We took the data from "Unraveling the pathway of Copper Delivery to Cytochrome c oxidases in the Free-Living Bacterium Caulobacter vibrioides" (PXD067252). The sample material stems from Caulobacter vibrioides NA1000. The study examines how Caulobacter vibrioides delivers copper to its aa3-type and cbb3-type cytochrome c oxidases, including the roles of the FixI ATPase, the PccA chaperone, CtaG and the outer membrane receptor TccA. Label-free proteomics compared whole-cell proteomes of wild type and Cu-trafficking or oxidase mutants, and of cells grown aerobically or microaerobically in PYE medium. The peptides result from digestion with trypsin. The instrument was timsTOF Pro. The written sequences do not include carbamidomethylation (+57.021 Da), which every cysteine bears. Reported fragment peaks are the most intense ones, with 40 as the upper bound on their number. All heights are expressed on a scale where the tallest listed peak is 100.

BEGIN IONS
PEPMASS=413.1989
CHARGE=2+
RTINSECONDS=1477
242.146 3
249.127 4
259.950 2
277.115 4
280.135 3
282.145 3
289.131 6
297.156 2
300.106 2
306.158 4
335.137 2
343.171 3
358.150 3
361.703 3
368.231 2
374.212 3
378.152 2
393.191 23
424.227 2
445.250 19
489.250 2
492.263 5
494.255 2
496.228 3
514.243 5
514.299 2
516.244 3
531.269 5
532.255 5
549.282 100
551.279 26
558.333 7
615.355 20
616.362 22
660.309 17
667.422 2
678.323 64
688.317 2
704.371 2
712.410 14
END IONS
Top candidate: FEGVSMR, probability 0.99
PTMs: none
Chemical formula: C35H56N10O11S
Monoisotopic mass: 824.3851 Da
Organism: Caulobacter vibrioides
Measured neutral mass: 824.383 Da
Residues whose order the peaks leave open: M6-R7
Fragment ions: 249.127 a2; 277.115 b2; 289.131 y2-17; 306.158 y2; 393.191 y3; 492.263 y4; 531.269 y5-18; 532.255 y5-17; 549.282 y5; 660.309 y6-18; 678.323 y6
Probably co-isolated: LPGLAAQR/2 at m/z 413.25, with 374.212 y3; 445.250 y4; 558.333 y5; 615.355 y6; 712.410 y7